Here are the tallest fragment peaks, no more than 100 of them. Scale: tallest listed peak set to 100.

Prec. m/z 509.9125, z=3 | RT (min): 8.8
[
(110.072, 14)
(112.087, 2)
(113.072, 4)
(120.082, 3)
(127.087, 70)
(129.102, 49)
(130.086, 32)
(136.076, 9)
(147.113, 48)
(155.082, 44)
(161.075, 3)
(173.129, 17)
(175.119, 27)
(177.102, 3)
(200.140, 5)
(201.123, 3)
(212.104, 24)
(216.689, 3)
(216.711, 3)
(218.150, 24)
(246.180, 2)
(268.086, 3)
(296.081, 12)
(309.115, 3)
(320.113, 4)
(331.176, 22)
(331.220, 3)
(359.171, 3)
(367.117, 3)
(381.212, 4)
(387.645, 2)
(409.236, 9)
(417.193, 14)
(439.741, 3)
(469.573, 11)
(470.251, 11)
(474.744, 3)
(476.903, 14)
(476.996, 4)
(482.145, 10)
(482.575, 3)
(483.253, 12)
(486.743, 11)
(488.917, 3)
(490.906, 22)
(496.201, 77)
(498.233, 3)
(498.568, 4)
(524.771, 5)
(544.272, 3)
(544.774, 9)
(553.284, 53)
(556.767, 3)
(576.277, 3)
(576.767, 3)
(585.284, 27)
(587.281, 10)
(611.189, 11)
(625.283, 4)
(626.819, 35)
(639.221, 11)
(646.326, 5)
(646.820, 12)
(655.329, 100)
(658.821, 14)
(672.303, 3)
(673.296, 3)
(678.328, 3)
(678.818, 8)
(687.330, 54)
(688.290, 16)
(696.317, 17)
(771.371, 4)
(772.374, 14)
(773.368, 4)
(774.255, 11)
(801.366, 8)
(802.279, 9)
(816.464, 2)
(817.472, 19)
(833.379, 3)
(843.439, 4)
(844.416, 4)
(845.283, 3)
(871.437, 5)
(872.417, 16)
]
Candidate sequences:
* GPGFGM[Oxidation]SVSHSHRR	99%
Modifications: oxidation on M6
Calculated monoisotopic mass: 1526.7161 Da
Mass error: -0.3 ppm
Backbone bonds with an ion: 9 of 13
Organism: Frankia alni
Neutral mass: 1526.716 Da
Residues whose order the peaks leave open: V8-H12
What each peak is: y(1) +R = 175.119, y(2) +R = 331.220, y(7)^2 = 439.741, y(8)^2 +S = 483.253, y(9)^2 +M[Oxidation] = 556.767, y(10)^2 +G = 585.284, y(11)^2 +F = 658.821, y(12)^2 +G = 687.330, y(13)^3 +P = 490.906, b(2) +GP = 155.082, b(3) +G = 212.104, b(4) +F = 359.171, y(8)-17^2 = 474.744, y(9)-64^2 = 524.771, y(10)-64^2 = 553.284, y(10)-18^2 = 576.277, y(10)-17^2 = 576.767, y(11)-64^2 = 626.819, y(12)-64^2 = 655.329, y(12)-18^2 = 678.328, y(12)-17^2 = 678.818, a(2) = 127.087, a(4) = 331.176, immonium H = 110.072, immonium R-17 = 112.087, immonium F = 120.082

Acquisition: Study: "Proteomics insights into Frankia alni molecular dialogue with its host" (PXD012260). Source organism: Frankia alni ACN14a. Experimental condition: strain: ACN14a. Protease for the digest: trypsin. Measured on Q Exactive.